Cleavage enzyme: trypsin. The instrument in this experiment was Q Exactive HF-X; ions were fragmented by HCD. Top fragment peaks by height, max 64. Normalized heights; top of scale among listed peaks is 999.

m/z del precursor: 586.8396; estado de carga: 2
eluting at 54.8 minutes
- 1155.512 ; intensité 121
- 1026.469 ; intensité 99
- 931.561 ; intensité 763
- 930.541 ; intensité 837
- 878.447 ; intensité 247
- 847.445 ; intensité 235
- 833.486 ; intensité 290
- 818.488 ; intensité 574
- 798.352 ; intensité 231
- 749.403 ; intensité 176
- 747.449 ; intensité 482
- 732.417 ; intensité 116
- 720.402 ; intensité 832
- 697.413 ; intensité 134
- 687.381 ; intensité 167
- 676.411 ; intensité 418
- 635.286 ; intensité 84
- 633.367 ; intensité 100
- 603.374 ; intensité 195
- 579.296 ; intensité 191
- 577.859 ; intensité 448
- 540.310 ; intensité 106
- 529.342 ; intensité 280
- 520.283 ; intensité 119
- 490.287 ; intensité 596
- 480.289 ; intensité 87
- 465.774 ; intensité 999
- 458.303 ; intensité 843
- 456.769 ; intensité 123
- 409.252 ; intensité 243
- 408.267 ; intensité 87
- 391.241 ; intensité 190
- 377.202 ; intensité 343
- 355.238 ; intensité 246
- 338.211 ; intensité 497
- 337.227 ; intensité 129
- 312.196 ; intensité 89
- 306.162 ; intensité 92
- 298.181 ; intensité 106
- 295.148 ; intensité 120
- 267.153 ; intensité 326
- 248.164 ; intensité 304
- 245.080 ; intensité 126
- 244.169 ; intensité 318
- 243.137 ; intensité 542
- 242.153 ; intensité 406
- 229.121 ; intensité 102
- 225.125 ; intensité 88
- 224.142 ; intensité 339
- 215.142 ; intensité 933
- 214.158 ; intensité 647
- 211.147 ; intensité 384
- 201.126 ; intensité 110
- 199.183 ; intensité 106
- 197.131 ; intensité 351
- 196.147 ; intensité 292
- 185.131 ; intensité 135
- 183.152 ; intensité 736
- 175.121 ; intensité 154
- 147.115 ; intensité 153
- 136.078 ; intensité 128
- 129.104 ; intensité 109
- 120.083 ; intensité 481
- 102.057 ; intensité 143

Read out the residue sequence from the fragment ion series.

The precursor m/z of 586.8396 at charge 2+ translates to a neutral mass of 1171.665 Da.

Series: y; read from: C-terminus; start: water plus a proton (19.018):
y1 147.115: +128.097 = K
y2 244.169: +97.054 = P
y3 391.241: +147.072 = F
y4 520.283: +129.042 = E
y5 633.367: +113.084 = L/I
y6 720.402: +87.035 = S
y7 833.486: +113.084 = L/I
y8 930.541: +97.055 = P
Mass difference, last y ion to MH+: 242.13 = possibly E + L/I, or K + N (order not shown)

b ladder, starting at 1.007 for a proton, read from the N-terminus:
b2 243.137: +242.130 = possibly E + L/I, or K + N (order not shown)
b(n) 540.310: +297.173 = a gap (residues unknown)

What the steps support is [242.130]PLSLEFPK; they leave the rest open. Mass does not tell L from I, so L stands for either.

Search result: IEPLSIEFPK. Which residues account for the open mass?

IE weighs 242.127, for the gap of 242.130.
Total: 1171.649 Da calculated, 1171.665 Da from the precursor.

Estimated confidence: secure
Annotated peaks:
- y8²⁺, 465.77
- a2, 215.14
- y8, 930.54
- y6, 720.40
- b2, 243.14
- imm(F), 120.08
- y2, 244.17
- y7, 833.49
- y3, 391.24
- PLSIEF internal, 687.38
- y1, 147.12
- imm(E), 102.06
- y8-H2O²⁺, 456.77
- y4, 520.28
- y1-H2O, 129.10
- PLS internal, 298.18
- b5, 540.31
- y5, 633.37
- a3, 312.20
- b2-H2O, 225.13
Probably mixed in: APAHEEYIDEILAMR (3+), giving y1 175.12, y2 306.16, y3 377.20, y4 490.29, y5 603.37, b6 635.29, y6 732.42, b7 798.35, y7 847.45, b9 1026.47, b10 1155.51